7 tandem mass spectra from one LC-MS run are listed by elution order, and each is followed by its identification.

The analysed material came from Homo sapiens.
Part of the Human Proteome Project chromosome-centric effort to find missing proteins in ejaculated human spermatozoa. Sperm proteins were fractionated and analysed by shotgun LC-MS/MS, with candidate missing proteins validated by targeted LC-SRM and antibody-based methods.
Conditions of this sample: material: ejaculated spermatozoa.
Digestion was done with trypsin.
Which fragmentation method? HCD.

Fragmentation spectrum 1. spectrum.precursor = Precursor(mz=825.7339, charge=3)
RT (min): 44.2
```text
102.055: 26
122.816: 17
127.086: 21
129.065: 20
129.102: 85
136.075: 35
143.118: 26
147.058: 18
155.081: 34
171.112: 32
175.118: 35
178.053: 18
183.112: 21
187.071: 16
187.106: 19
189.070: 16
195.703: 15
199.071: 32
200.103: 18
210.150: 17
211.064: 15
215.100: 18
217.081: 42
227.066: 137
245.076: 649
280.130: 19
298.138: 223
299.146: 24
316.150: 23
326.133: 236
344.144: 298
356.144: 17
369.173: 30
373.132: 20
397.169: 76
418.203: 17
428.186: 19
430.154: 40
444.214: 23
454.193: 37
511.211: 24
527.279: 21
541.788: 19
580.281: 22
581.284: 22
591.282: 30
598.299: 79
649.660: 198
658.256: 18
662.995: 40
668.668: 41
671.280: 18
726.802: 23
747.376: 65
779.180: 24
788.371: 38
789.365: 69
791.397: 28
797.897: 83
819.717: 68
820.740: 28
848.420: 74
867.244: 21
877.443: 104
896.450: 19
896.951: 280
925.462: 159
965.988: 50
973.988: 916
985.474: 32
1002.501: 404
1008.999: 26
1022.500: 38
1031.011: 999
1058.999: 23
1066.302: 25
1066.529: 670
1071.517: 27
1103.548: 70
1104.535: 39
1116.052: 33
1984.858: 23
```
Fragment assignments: 102.055: a(1), 127.086: int GP-CO, 129.065: int AG, 136.075: immonium Y, 143.118: int VA-CO, 155.081: int GP, 171.112: int VA, 175.118: y(1), 187.106: int DV-CO, 215.100: int DV, 217.081: a(2), 227.066: b(2)-H2O, 245.076: b(2), 316.150: a(3), 326.133: b(3)-H2O, 344.144: b(3), 397.169: b(4)-H2O, 454.193: b(5)-H2O, 511.211: b(6)-H2O, 580.281: y(4), 747.376: y(12)²⁺, 797.897: y(13)²⁺, 819.717: precursor-H2O³⁺, 848.420: y(14)²⁺, 877.443: y(7), 896.951: y(15)²⁺, 925.462: y(16)²⁺, 973.988: y(17)²⁺, 1002.501: y(18)²⁺, 1022.500: y(19)-NH3²⁺, 1031.011: y(19)²⁺, 1066.529: y(20)²⁺, 1103.548: y(9), 1116.052: y(21)²⁺
Best match: EDVAGGPGPTTYARPEPSIYQNR (confidence 0.99)
Calculated mass: 2474.1826 Da
Order taken from the database: E1-D2, Y12-R14, P15-E16, P17-I19, Y20-N22

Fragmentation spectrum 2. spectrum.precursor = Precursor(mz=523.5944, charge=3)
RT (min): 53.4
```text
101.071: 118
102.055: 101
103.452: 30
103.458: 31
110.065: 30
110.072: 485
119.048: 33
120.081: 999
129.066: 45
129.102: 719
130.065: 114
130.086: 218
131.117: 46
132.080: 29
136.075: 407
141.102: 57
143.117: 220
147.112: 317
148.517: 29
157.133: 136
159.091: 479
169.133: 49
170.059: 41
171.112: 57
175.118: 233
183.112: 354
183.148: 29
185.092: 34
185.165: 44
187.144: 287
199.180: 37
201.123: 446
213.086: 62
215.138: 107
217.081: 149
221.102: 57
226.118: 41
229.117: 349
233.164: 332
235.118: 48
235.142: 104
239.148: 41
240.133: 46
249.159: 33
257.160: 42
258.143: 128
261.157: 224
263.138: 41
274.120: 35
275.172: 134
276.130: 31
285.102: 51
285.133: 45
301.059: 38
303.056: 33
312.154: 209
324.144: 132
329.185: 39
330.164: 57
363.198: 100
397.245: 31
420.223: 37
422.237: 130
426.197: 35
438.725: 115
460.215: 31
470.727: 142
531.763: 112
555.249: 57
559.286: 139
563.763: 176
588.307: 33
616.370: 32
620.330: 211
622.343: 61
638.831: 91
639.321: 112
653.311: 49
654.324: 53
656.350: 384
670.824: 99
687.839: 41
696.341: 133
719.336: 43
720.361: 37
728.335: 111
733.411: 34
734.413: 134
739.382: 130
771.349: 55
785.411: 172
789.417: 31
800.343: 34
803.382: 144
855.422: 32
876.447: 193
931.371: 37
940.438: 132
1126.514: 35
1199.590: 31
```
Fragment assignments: 101.071: immonium Q, 110.072: immonium H, 120.081: immonium F, 129.102: y(1)-H2O, 130.086: y(1)-NH3, 147.112: y(1), 159.091: immonium W, 187.144: int TL-CO, 201.123: a(2), 215.138: int TL, 217.081: int DT, 229.117: b(2), 235.118: int PH, 257.160: y(2)-H2O, 258.143: y(2)-NH3, 275.172: y(2), 276.130: int FQ, 285.102: int HM(+15.99), 285.133: int HF, 312.154: b(3)-H2O, 324.144: int WH, 330.164: b(3), 422.237: y(3), 438.725: y(7)-CH4SO²⁺, 470.727: y(7)²⁺, 531.763: y(8)-CH4SO²⁺, 555.249: y(8)-NH3²⁺, 559.286: y(4), 563.763: y(8)²⁺, 638.831: y(10)-CH4SO²⁺, 639.321: y(5)-NH3, 656.350: y(5), 670.824: y(10)²⁺, 696.341: y(11)-CH4SO²⁺, 719.336: y(11)-H2O²⁺, 728.335: y(11)²⁺, 739.382: y(6)-CH4SO, 803.382: y(6), 876.447: y(7)-CH4SO, 940.438: y(7), 1126.514: y(8)
Best match: LDTLWHM(+15.99)PHFQK (confidence 0.99)
Calculated mass: 1567.7606 Da
Order taken from the database: none

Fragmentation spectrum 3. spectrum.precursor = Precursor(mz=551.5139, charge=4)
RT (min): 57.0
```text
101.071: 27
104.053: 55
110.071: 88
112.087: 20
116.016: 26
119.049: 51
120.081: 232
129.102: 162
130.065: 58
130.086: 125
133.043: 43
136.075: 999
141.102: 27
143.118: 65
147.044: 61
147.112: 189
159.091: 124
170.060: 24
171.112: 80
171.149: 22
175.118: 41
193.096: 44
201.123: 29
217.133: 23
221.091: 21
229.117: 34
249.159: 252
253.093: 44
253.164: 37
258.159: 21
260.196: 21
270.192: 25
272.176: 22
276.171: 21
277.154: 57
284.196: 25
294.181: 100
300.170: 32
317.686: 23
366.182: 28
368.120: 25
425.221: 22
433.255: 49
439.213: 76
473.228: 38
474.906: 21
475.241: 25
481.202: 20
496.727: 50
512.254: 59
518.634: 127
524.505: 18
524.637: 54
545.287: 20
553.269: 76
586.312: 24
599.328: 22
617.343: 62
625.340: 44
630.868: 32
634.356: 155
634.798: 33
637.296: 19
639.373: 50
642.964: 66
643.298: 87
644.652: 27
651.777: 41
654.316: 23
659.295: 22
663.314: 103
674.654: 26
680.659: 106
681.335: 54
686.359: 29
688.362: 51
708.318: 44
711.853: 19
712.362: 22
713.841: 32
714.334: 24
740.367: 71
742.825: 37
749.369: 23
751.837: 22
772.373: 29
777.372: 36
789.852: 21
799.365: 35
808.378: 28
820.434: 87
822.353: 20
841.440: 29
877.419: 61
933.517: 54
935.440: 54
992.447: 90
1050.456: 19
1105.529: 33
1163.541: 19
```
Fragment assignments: 104.053: immonium M, 110.071: immonium H, 112.087: immonium R-NH3, 120.081: immonium F, 129.102: y(1)-H2O, 130.086: y(1)-NH3, 133.043: immonium C(cam), 136.075: immonium Y, 147.112: y(1), 193.096: int GY-CO, 201.123: int IS, 217.133: b(3)²⁺, 221.091: int GY, 229.117: int ID, 249.159: a(2), 253.093: int DH, 270.192: int LR, 276.171: y(2)-H2O, 277.154: b(2), 294.181: y(2), 300.170: b(5)-H2O²⁺, 368.120: int DHD, 425.221: y(3), 433.255: b(3), 439.213: y(7)²⁺, 481.202: int IDHD, 496.727: y(8)²⁺, 512.254: y(4), 553.269: y(9)²⁺, 599.328: b(5)-H2O, 617.343: b(5), 625.340: y(5), 634.798: y(10)²⁺, 637.296: b(16)³⁺, 642.964: y(16)³⁺, 643.298: y(16)³⁺ isotope, 654.316: y(11)-H2O²⁺, 663.314: y(11)²⁺, 680.659: y(17)³⁺, 713.841: y(12)²⁺, 740.367: y(6), 777.372: b(6), 789.852: b(13)²⁺, 877.419: y(7), 935.440: b(8), 992.447: y(8), 1105.529: y(9)
Best match: YLRPSC(+57.02)TGYIDHDISMFK (confidence 0.99)
Calculated mass: 2202.0238 Da
Order taken from the database: P4-S5

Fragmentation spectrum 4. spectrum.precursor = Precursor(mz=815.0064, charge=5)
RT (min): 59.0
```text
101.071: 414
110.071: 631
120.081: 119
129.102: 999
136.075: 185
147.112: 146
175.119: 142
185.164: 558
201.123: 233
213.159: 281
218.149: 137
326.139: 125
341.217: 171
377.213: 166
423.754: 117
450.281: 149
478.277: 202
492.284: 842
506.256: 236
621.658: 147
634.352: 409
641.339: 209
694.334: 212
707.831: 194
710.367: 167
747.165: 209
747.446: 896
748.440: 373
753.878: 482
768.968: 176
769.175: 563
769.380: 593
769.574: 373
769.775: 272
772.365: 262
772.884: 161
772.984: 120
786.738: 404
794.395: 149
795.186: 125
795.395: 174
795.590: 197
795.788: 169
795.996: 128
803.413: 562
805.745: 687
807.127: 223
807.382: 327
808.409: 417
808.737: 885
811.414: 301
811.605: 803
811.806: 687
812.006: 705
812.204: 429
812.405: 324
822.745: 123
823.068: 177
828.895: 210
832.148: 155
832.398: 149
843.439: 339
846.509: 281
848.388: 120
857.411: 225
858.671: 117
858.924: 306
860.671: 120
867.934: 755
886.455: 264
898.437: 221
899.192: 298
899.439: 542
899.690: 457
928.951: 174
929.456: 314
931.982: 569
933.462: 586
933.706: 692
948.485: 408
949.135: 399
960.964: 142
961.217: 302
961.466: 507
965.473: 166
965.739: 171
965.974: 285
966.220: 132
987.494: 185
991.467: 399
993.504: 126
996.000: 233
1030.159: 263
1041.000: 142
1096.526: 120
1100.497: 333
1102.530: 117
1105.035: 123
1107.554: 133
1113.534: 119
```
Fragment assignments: 101.071: immonium Q, 110.071: immonium H, 120.081: immonium F, 136.075: immonium Y, 175.119: y(1), 185.164: a(2), 213.159: b(2), 341.217: b(3), 377.213: y(3), 423.754: y(7)²⁺, 450.281: a(4), 478.277: b(4), 492.284: y(8)²⁺, 506.256: y(4), 621.658: y(16)³⁺, 634.352: y(5), 641.339: b(5), 694.334: b(19)³⁺, 707.831: b(12)²⁺, 710.367: y(12)²⁺, 753.878: y(13)²⁺, 786.738: y(21)³⁺, 795.186: y(35)⁵⁺, 803.413: y(14)²⁺, 805.745: y(22)³⁺, 811.605: precursor-NH3⁵⁺, 811.806: precursor-NH3⁵⁺ isotope, 812.006: precursor-NH3⁵⁺ 2nd isotope, 812.204: precursor-NH3⁵⁺ 3rd isotope, 828.895: b(14)²⁺, 843.439: y(23)³⁺, 846.509: y(7), 857.411: b(15)²⁺, 858.924: y(15)-H2O²⁺, 867.934: y(15)²⁺, 886.455: y(24)³⁺, 898.437: b(7), 931.982: y(16)²⁺, 948.485: y(26)³⁺, 987.494: y(17)-NH3²⁺, 991.467: b(18)²⁺, 996.000: y(17)²⁺, 1030.159: b(28)³⁺, 1041.000: b(19)²⁺, 1096.526: b(20)-NH3²⁺, 1100.497: b(9), 1105.035: b(20)²⁺
Best match: VLQHYQESDKGEELGPGNVQKEVSSSFDHVIKETTR (confidence 0.99)
Calculated mass: 4069.9981 Da
Order taken from the database: Q6-E7, S8-D9, G11-E12, P16-N18, S25-D28, V30-I31

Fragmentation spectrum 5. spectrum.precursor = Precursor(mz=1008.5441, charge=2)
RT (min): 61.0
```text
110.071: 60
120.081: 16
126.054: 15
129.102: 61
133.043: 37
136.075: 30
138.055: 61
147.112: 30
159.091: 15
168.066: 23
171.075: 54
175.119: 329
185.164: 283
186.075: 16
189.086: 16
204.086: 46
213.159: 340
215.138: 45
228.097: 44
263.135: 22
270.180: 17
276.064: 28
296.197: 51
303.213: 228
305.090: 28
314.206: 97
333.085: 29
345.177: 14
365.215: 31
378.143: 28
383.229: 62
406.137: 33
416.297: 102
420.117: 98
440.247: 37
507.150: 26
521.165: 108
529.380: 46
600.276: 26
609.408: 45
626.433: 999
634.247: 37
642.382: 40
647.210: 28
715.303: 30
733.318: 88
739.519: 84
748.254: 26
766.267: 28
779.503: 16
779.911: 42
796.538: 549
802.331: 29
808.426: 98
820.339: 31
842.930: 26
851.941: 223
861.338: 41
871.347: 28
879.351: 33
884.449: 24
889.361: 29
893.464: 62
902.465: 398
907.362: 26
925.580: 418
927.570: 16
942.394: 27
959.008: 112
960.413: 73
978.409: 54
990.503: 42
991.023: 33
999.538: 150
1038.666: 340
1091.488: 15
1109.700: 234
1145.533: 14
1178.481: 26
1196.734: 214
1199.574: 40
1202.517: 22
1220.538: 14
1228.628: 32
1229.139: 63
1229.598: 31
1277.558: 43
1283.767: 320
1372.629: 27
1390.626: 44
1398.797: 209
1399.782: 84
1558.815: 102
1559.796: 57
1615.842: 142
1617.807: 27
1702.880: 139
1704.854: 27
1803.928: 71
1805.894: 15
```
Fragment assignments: 133.043: immonium C(cam), 171.075: int TS-H2O, 175.119: y(1), 185.164: a(2), 189.086: int TS, 213.159: b(2), 215.138: int LT, 276.064: int C(+57.02)D, 296.197: b(3)-H2O, 303.213: y(2), 305.090: int SGC(+57.02), 314.206: b(3), 333.085: int GC(+57.02)D, 383.229: b(4)-H2O, 406.137: int TSGC(+57.02), 416.297: y(3), 420.117: int SGC(+57.02)D, 440.247: b(5)-H2O, 529.380: y(4), 600.276: b(6)-H2O, 609.408: y(5)-NH3, 626.433: y(5), 642.382: y(12)²⁺, 715.303: b(7)-H2O, 733.318: b(7), 739.519: y(6), 779.503: y(7)-NH3, 779.911: y(14)²⁺, 796.538: y(7), 802.331: b(8)-H2O, 808.426: y(15)²⁺, 820.339: b(8), 842.930: y(16)-H2O²⁺, 851.941: y(16)²⁺, 889.361: b(9)-H2O, 893.464: y(17)-H2O²⁺, 902.465: y(17)²⁺, 925.580: y(8), 959.008: y(18)²⁺, 960.413: b(10)-H2O, 978.409: b(10), 999.538: precursor-H2O²⁺, 1038.666: y(9), 1091.488: b(11), 1109.700: y(10), 1196.734: y(11), 1220.538: b(12), 1277.558: b(13), 1283.767: y(12), 1372.629: b(14)-H2O, 1398.797: y(13), 1558.815: y(14), 1615.842: y(15), 1702.880: y(16), 1803.928: y(17)
Best match: VLTSGC(+57.02)DSSALEGLPLIKR (confidence 0.99)
Calculated mass: 2015.0721 Da
Order taken from the database: none

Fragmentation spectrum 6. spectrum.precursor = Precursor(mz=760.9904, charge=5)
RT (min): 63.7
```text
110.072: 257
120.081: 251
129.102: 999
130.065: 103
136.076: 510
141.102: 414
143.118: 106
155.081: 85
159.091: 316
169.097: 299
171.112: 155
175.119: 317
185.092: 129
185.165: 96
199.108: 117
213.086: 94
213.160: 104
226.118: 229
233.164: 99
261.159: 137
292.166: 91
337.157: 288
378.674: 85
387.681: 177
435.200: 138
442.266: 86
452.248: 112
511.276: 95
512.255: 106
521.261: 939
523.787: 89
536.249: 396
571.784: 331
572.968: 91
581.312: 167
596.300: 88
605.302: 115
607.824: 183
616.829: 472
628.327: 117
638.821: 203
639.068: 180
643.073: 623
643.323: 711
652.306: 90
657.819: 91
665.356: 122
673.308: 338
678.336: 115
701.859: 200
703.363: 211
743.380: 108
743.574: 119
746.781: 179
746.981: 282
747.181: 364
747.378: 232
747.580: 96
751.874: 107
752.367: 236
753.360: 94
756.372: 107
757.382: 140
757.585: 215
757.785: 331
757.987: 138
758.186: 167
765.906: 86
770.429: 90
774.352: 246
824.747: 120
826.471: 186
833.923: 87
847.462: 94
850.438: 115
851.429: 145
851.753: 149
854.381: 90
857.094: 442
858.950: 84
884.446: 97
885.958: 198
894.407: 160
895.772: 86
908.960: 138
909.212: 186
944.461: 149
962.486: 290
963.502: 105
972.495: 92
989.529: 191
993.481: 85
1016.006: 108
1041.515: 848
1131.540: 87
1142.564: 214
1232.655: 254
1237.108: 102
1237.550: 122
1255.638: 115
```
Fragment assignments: 110.072: immonium H, 120.081: immonium F, 136.076: immonium Y, 141.102: a(2), 143.118: int GL-CO, 155.081: int PG, 159.091: immonium W, 169.097: b(2), 171.112: int GL, 175.119: y(1), 185.092: int DP-CO, 199.108: int PT, 213.086: int DP, 233.164: int FL-CO, 261.159: int FL, 292.166: int YK, 337.157: y(5)²⁺, 378.674: y(6)-H2O²⁺, 387.681: y(6)²⁺, 435.200: y(3), 452.248: b(5)-H2O, 512.255: y(9)-H2O²⁺, 521.261: y(9)²⁺, 536.249: y(4), 571.784: y(10)²⁺, 607.824: b(11)-H2O²⁺, 616.829: b(11)²⁺, 628.327: y(11)²⁺, 665.356: b(12)²⁺, 673.308: y(5), 701.859: y(12)²⁺, 746.781: y(32)⁵⁺, 746.981: y(32)⁵⁺ isotope, 747.181: y(32)⁵⁺ 2nd isotope, 747.378: y(32)⁵⁺ 3rd isotope, 757.382: precursor-H2O⁵⁺, 757.585: precursor-NH3⁵⁺, 757.785: precursor-NH3⁵⁺ isotope, 757.987: precursor-NH3⁵⁺ 2nd isotope, 758.186: precursor-NH3⁵⁺ 3rd isotope, 765.906: y(13)²⁺, 770.429: b(14)²⁺, 774.352: y(6), 824.747: y(21)³⁺, 826.471: b(8), 850.438: b(15)²⁺, 857.094: y(22)³⁺, 885.958: b(16)²⁺, 944.461: y(8), 972.495: b(9)-NH3, 989.529: b(9), 1016.006: y(17)²⁺, 1041.515: y(9), 1131.540: y(19)²⁺, 1142.564: y(10), 1232.655: b(11), 1255.638: y(11)
Best match: APTSIKEVYKDPPLC(+57.02)AWEANKFLTPGLTHTMER (confidence 0.99)
Calculated mass: 3799.9066 Da
Order taken from the database: T3-V8, K10-D11, P13-L14, W17-N20, G26-L27, M31-E32

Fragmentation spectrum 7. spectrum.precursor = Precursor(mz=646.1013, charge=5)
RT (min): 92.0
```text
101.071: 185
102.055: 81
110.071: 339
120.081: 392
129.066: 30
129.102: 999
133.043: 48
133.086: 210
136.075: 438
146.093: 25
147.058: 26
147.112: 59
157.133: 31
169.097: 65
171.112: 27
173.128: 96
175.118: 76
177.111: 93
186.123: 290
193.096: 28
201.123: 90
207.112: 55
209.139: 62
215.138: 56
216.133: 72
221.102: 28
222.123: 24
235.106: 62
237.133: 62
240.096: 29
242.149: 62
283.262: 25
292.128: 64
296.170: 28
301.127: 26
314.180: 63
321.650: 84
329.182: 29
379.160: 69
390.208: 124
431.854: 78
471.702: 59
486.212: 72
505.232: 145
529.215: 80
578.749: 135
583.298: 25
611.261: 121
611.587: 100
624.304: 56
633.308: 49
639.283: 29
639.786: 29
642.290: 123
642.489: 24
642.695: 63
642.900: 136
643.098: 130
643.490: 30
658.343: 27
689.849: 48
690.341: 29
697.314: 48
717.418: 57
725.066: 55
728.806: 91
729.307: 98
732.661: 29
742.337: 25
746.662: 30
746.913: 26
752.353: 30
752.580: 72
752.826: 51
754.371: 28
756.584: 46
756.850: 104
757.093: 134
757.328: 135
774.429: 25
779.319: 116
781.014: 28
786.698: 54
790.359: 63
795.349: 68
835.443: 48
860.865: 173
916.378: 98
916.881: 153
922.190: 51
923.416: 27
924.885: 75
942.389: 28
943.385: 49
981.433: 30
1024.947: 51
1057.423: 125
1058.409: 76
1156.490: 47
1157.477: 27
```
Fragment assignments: 101.071: immonium Q, 102.055: immonium E, 110.071: immonium H, 120.081: immonium F, 136.075: immonium Y, 169.097: b(2)-NH3, 173.128: int SI-CO, 175.118: y(1), 186.123: b(2), 201.123: int SI, 207.112: int SF-CO, 209.139: int HV-CO, 216.133: int SK, 235.106: int SF, 237.133: int HV, 242.149: int IQ, 292.128: int QY, 296.170: b(3)-H2O, 301.127: int YH, 314.180: b(3), 321.650: y(5)²⁺, 329.182: int SIQ, 379.160: y(6)²⁺, 390.208: y(3), 431.854: y(11)³⁺, 471.702: y(8)²⁺, 486.212: y(12)³⁺, 505.232: y(4), 529.215: y(9)²⁺, 578.749: y(10)²⁺, 624.304: b(12)-H2O²⁺, 633.308: b(12)²⁺, 642.290: y(5), 642.489: precursor-H2O⁵⁺, 642.695: precursor-NH3⁵⁺, 642.900: precursor-NH3⁵⁺ isotope, 643.098: precursor-NH3⁵⁺ 2nd isotope, 689.849: b(13)²⁺, 728.806: y(12)²⁺, 729.307: y(12)²⁺ isotope, 732.661: y(18)³⁺, 742.337: b(7)-NH3, 757.328: y(6), 860.865: y(14)²⁺, 916.378: y(15)-NH3²⁺, 916.881: y(15)-NH3²⁺ isotope, 924.885: y(15)²⁺, 942.389: y(8), 981.433: y(16)²⁺, 1024.947: y(17)²⁺, 1057.423: y(9), 1156.490: y(10)
Best match: GKQQTESKGSFSIQYTYHVDANDHDQSR (confidence 0.99)
Calculated mass: 3225.4711 Da
Order taken from the database: G1-K2, Q4-S10, Y15-T16, A21-N22, Q26-S27